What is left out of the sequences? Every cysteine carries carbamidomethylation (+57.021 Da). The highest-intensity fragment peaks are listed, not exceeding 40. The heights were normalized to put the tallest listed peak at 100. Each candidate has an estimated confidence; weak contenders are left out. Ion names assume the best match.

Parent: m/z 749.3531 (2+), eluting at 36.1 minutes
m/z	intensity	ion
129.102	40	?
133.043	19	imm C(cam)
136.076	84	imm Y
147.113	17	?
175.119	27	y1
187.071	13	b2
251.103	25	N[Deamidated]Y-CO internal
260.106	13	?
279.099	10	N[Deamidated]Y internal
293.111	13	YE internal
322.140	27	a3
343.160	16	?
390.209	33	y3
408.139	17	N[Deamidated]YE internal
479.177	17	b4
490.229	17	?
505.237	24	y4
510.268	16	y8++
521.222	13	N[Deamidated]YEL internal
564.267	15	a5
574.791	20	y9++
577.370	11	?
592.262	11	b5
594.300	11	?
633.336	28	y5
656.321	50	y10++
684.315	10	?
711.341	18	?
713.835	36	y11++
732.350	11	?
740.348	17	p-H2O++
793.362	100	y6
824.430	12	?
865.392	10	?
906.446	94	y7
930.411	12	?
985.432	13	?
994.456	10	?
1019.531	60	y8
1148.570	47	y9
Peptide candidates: {"AN[Deamidated]YELLCKDNTR": "99%"}
Mods: deamidation on N2
Monoisotopic mass: 1496.6929 Da
Precursor mass error: -0.9 ppm
Matched intensity: 79%
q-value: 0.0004

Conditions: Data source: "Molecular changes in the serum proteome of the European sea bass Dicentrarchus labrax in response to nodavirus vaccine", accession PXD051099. Material from Dicentrarchus labrax was analysed. Proteolysis: trypsin. The experiment used Orbitrap Exploris 480 as its mass spectrometer.